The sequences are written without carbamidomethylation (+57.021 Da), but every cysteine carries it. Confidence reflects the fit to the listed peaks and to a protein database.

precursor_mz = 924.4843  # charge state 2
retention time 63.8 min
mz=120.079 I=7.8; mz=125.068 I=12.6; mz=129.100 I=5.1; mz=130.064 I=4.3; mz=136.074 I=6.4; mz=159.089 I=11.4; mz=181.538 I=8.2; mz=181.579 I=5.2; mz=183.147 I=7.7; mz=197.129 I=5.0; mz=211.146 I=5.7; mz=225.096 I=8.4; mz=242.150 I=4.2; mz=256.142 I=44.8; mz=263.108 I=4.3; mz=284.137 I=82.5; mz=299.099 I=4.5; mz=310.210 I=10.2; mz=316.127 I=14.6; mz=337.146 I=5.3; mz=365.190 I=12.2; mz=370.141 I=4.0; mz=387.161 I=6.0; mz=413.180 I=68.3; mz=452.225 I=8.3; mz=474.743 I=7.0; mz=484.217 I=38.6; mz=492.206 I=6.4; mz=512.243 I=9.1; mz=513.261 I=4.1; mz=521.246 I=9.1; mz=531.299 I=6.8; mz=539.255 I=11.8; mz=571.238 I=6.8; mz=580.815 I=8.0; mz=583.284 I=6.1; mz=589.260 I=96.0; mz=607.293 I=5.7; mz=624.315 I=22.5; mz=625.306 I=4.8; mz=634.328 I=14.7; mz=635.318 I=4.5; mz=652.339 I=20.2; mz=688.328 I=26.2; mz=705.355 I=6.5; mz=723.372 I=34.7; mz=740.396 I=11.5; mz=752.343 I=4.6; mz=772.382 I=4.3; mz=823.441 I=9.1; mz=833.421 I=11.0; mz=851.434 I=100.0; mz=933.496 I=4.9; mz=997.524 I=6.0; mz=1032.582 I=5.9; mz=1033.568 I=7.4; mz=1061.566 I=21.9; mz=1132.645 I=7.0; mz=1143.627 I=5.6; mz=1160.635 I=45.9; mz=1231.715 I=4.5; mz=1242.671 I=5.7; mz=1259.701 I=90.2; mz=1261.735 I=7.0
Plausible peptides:
1. VQHSSLAQPLVVPWEAS, almost certain
Explained intensity: 82% | Backbone bonds with an ion: 11 of 16 | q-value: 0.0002 | Species: Homo sapiens | Measured neutral mass: 1846.954 Da
Interpreted peaks: 159.089 (Imm-W) | 197.129 (VP internal) | 225.096 (HS internal) | 256.142 (PW-CO internal) | 284.137 (PW internal) | 310.210 (PLV internal) | 316.127 (WE internal) | 365.190 (b3) | 413.180 (PWE internal) | 452.225 (b4) | 474.743 (b9 2+) | 484.217 (PWEA internal) | 492.206 (y4) | 521.246 (b5-H2O) | 539.255 (b5) | 571.238 (y5-H2O) | 580.815 (b11 2+) | 589.260 (y5) | 634.328 (b6-H2O) | 635.318 (b6-NH3) | 652.339 (b6) | 688.328 (y6) | 705.355 (b7-H2O) | 723.372 (b7) | 823.441 (a8) | 833.421 (b8-H2O) | 851.434 (b8) | 997.524 (y9) | 1033.568 (a10) | 1061.566 (b10) | 1132.645 (a11) | 1143.627 (b11-NH3) | 1160.635 (b11) | 1231.715 (a12) | 1242.671 (b12-NH3) | 1259.701 (b12)

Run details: Derived from Homo sapiens. Endogenous (native) tear fluid peptides were profiled to characterise circulating O-glycopeptides and how O-glycan proximity affects proteolytic cleavage. Tear fluid from two individual donors and one pooled sample was analysed label-free without enzymatic digestion. The sample: material: tear fluid; extract: endogenous peptides (10 kDa filtrate). No enzymatic digestion preceded the measurement of these peptides. Fragmentation by HCD; spectra measured on Orbitrap Eclipse.